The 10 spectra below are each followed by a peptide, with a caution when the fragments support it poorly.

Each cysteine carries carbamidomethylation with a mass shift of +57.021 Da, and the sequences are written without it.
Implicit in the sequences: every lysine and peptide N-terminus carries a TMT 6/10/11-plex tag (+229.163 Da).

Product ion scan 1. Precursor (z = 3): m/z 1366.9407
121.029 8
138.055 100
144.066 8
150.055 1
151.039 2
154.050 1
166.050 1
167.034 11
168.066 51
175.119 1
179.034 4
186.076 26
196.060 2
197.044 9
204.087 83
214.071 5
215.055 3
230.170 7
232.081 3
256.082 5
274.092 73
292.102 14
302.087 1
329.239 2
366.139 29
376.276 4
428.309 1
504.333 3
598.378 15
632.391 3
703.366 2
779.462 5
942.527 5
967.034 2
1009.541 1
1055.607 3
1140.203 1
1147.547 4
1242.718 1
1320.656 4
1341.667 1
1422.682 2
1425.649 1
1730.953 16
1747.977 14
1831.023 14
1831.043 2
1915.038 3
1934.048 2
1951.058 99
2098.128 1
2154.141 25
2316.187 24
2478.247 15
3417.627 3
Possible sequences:
1) NYSVLYFQQK plus an N-glycan near 2351 Da; its composition is open - 0.90
Matched peaks:
138.055 → HexNAc fragment
144.066 → HexNAc fragment
168.066 → HexNAc-2H2O
186.076 → HexNAc-H2O
204.087 → HexNAc
230.170 → intact tag
366.139 → HexHexNAc
376.276 → y1
504.333 → y2
632.391 → y3
779.462 → y4
942.527 → y5
1055.607 → y6
1320.656 → Y5(2+)
1747.977 → Y0
1951.058 → Y1
2154.141 → Y2
2316.187 → Y3
2478.247 → Y4

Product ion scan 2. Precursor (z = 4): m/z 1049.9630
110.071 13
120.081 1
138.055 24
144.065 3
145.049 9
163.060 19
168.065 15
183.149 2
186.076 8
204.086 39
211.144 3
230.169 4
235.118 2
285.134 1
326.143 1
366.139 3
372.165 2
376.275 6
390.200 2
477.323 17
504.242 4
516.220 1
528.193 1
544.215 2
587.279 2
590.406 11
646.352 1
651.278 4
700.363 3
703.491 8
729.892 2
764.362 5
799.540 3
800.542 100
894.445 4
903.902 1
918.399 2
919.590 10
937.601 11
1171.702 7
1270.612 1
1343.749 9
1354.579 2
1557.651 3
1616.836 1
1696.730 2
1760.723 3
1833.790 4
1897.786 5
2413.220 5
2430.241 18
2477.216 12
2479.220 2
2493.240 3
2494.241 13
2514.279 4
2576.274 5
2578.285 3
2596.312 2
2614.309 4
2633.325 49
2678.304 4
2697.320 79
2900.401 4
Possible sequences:
1) CNM[Oxidation]IN[Glycan:HexNAc2Hex8]GTDGDSFHPLITK - 0.90
Matched peaks:
110.071 → imm H
120.081 → imm F
138.055 → HexNAc fragment
144.065 → HexNAc fragment
168.065 → HexNAc-2H2O
183.149 → int PL-CO
186.076 → HexNAc-H2O
204.086 → HexNAc
211.144 → int PL
230.169 → intact tag
235.118 → int HP
285.134 → int FH
366.139 → HexHexNAc
372.165 → int SFH
376.275 → y1
390.200 → b1
477.323 → y2
504.242 → b2
528.193 → Hex2HexNAc
587.279 → b3-CH4SO
590.406 → y3
651.278 → b3
700.363 → b4-CH4SO
703.491 → y4
729.892 → y11(2+)
764.362 → b4
800.542 → y5
918.399 → b6-NH3
919.590 → y6-H2O
937.601 → y6
1171.702 → y8
1343.749 → y10
1557.651 → b12
1616.836 → y13
2494.241 → Y0
2697.320 → Y1
2900.401 → Y2

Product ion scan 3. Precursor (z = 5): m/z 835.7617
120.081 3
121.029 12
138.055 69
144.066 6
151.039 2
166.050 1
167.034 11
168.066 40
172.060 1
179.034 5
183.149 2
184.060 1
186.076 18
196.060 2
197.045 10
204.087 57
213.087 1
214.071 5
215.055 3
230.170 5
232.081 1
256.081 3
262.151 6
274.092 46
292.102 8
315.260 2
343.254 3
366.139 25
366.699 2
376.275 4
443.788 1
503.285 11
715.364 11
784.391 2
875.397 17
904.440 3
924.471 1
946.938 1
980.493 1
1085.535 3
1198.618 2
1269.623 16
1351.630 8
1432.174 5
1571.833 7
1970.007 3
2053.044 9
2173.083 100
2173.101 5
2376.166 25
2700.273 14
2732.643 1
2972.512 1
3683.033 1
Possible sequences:
1) LCPDCPLLAPLN[Glycan:HexNAc4Hex5NeuAc2]DSR - 0.90
Matched peaks:
138.055 → HexNAc fragment
144.066 → HexNAc fragment
168.066 → HexNAc-2H2O
186.076 → HexNAc-H2O
204.087 → HexNAc
213.087 → int PD
230.170 → intact tag
262.151 → y2
274.092 → NeuAc-H2O
292.102 → NeuAc
315.260 → a1
343.254 → b1
366.139 → HexHexNAc
503.285 → b2
715.364 → b4
875.397 → b5
1085.535 → b7
1198.618 → b8
1269.623 → Y3(2+)
1970.007 → Y0
2173.083 → Y1
2376.166 → Y2
2700.273 → Y4

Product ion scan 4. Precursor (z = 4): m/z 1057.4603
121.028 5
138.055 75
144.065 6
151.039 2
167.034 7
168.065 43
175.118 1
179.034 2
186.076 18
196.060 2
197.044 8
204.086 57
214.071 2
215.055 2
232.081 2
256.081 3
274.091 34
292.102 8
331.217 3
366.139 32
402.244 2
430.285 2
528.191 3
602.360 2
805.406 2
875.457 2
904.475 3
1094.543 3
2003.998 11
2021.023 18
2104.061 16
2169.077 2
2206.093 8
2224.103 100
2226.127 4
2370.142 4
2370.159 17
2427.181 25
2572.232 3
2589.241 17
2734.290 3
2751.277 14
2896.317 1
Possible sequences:
1) TVSCQVQNGSETVVQR, glycosylated (about 2206 Da of glycan, composition uncertain) - 0.90
Matched peaks:
138.055 → HexNAc fragment
144.065 → HexNAc fragment
168.065 → HexNAc-2H2O
175.118 → y1
186.076 → HexNAc-H2O
204.086 → HexNAc
274.091 → NeuAc-H2O
292.102 → NeuAc
331.217 → b1
366.139 → HexHexNAc
402.244 → y3
430.285 → b2
528.191 → Hex2HexNAc
602.360 → y5
805.406 → b5
875.457 → y8
904.475 → b6
2021.023 → Y0
2224.103 → Y1
2370.159 → Y1+Fuc
2427.181 → Y2
2589.241 → Y3
2751.277 → Y4

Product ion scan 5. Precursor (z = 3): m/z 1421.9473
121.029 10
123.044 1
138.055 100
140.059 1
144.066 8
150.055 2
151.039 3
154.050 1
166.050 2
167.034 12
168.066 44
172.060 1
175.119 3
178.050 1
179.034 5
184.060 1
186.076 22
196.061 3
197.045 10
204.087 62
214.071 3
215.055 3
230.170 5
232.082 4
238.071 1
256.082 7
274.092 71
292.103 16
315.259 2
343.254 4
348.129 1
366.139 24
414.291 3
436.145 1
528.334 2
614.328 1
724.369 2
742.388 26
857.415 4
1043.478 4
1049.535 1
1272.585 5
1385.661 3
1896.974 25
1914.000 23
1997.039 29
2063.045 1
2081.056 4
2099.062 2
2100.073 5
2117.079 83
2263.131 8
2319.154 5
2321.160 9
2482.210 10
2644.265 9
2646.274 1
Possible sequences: no confident match

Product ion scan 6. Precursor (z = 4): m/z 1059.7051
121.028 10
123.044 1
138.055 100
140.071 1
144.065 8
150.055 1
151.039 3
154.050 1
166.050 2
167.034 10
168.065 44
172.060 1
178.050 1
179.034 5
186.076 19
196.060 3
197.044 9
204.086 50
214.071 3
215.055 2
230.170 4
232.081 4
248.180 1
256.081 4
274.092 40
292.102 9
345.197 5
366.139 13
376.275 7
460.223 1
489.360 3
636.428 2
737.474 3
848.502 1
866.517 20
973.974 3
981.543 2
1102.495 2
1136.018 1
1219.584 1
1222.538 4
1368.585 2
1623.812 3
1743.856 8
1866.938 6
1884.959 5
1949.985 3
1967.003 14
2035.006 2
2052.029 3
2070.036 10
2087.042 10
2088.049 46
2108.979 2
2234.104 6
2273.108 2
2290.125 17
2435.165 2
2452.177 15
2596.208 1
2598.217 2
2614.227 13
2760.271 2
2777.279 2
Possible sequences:
1) NDRNSSDETFLK with an N-glycan of about 2352 Da, composition not settled - 0.90
Matched peaks:
138.055 → HexNAc fragment
144.065 → HexNAc fragment
168.065 → HexNAc-2H2O
186.076 → HexNAc-H2O
204.086 → HexNAc
230.170 → intact tag
274.092 → NeuAc-H2O
292.102 → NeuAc
366.139 → HexHexNAc
376.275 → y1
489.360 → y2
636.428 → y3
737.474 → y4
848.502 → y5-H2O
866.517 → y5
981.543 → y6
2290.125 → Y2
2452.177 → Y3
2614.227 → Y4

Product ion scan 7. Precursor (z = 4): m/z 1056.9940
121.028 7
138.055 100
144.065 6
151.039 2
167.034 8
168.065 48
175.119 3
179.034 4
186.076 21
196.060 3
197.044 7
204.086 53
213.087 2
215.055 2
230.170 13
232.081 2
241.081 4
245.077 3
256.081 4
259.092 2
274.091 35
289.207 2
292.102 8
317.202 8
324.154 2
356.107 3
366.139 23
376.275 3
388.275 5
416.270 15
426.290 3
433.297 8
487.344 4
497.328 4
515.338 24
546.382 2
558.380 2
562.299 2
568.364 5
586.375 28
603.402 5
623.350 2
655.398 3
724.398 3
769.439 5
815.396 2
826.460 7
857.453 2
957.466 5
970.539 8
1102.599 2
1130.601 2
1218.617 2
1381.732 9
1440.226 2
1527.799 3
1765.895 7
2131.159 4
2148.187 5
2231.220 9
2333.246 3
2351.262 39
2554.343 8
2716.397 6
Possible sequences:
1) SVVAPATDGGLNLTSTFLR with an N-glycan of about 2077 Da, composition not settled - 0.90
Matched peaks:
138.055 → HexNAc fragment
144.065 → HexNAc fragment
168.065 → HexNAc-2H2O
175.119 → y1
186.076 → HexNAc-H2O
204.086 → HexNAc
230.170 → intact tag
289.207 → a1
317.202 → b1
366.139 → HexHexNAc
388.275 → a2
416.270 → b2
487.344 → a3
497.328 → b3-H2O
515.338 → b3
558.380 → a4
568.364 → b4-H2O
586.375 → b4
623.350 → y5
724.398 → y6
970.539 → b8
2148.187 → Y0
2351.262 → Y1
2554.343 → Y2
2716.397 → Y3

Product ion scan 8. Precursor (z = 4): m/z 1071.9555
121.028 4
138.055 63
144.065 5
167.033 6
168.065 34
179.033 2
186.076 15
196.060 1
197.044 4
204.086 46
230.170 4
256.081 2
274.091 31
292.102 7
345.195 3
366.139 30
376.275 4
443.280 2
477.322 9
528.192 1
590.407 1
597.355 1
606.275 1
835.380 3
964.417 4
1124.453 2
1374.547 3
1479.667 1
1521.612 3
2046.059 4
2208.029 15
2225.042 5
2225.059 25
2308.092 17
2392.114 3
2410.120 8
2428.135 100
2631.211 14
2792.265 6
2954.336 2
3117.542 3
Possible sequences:
1) DTCTQECSYFNITK, glycosylated (about 2060 Da of glycan, composition uncertain) - 0.90
Matched peaks:
138.055 → HexNAc fragment
144.065 → HexNAc fragment
168.065 → HexNAc-2H2O
186.076 → HexNAc-H2O
204.086 → HexNAc
230.170 → intact tag
274.091 → NeuAc-H2O
292.102 → NeuAc
345.195 → b1
366.139 → HexHexNAc
376.275 → y1
477.322 → y2
528.192 → Hex2HexNAc
590.407 → y3
606.275 → b3
835.380 → b5
964.417 → b6
1124.453 → b7
1374.547 → b9
1521.612 → b10
2225.059 → Y0
2428.135 → Y1
2631.211 → Y2

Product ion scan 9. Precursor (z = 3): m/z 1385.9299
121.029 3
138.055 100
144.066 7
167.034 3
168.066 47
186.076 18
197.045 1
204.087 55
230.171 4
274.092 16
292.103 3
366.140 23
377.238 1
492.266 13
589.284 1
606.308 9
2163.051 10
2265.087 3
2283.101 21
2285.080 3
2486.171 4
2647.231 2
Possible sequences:
1) FDNPPFFQNSTFSFR plus an N-glycan near 2076 Da; its composition is open - 0.90
Matched peaks:
138.055 → HexNAc fragment
144.066 → HexNAc fragment
168.066 → HexNAc-2H2O
186.076 → HexNAc-H2O
204.087 → HexNAc
230.171 → intact tag
274.092 → NeuAc-H2O
292.103 → NeuAc
366.140 → HexHexNAc
377.238 → b1
492.266 → b2
589.284 → b3-NH3
606.308 → b3
2283.101 → Y1
2486.171 → Y2

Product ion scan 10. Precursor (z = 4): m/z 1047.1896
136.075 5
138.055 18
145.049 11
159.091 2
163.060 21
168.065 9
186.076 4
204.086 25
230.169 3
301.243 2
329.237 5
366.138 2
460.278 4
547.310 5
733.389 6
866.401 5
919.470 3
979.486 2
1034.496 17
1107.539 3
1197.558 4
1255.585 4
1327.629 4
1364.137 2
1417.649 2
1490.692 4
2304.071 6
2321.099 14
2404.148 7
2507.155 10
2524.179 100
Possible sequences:
1) VMSWWDYGYQITAMAN[Glycan:HexNAc2Hex9]R - 0.90
Matched peaks:
136.075 → imm Y
138.055 → HexNAc fragment
159.091 → imm W
168.065 → HexNAc-2H2O
186.076 → HexNAc-H2O
204.086 → HexNAc
230.169 → intact tag
301.243 → a1
329.237 → b1
366.138 → HexHexNAc
460.278 → b2
547.310 → b3
733.389 → b4
919.470 → b5
1034.496 → b6
1197.558 → b7
1364.137 → Y2(2+)
1417.649 → b9
2321.099 → Y0
2524.179 → Y1

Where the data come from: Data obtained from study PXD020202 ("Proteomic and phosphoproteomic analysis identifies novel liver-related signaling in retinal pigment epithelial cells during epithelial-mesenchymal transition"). Sampled organism(s): Homo sapiens. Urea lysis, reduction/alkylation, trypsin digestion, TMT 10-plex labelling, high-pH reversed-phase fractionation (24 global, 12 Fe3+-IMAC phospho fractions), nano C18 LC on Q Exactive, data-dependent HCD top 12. Proteolysis: trypsin. Source instrument: Q Exactive. The software merged each recognised isotope cluster into one peak at charge 1.